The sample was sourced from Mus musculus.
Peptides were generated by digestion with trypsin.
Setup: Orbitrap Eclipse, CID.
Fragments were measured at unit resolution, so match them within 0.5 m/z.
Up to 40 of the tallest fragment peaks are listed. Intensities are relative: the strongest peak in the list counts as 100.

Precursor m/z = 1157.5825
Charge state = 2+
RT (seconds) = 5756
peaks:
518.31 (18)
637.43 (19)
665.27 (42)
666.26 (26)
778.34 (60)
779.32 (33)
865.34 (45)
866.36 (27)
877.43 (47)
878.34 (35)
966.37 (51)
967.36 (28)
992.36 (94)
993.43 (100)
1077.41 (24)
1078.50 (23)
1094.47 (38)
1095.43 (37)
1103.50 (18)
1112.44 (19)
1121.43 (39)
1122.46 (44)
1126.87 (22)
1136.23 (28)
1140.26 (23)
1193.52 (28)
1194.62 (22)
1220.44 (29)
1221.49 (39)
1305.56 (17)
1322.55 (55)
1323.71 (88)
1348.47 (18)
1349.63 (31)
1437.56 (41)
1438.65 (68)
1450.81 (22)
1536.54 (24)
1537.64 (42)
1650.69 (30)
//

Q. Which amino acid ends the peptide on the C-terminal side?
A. It is lysine (K).

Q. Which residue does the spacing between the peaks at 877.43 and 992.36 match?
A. The gap amounts to 114.93; the matching residue is aspartate (D) at residue mass 115.03.

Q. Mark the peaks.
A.
- 865.34: y(7)
- 966.37: y(8) +T
- 1094.47: y(9) +Q
- 1193.52: y(10) +V
- 1322.55: y(11) +E
- 1437.56: y(12) +D
- 1536.54: y(13) +V
- 518.31: b(3) +(tmt)-GC(cam)A
- 665.27: b(4) +F
- 778.34: b(5) +L
- 877.43: b(6) +V
- 992.36: b(7) +D
- 1121.43: b(8) +E
- 1220.44: b(9) +V
- 1348.47: b(10) +Q
- 1077.41: y(9)-NH3
- 1305.56: y(11)-NH3
- 1103.50: b(8)-H2O
- 779.32: b(5) 13C
- 866.36: y(7) 13C
- 967.36: y(8) 13C
- 1194.62: y(10) 13C

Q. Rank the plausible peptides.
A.
1. (tmt)-GC(cam)AFLVDEVQTGGGC(cam)TGK(tmt), 99%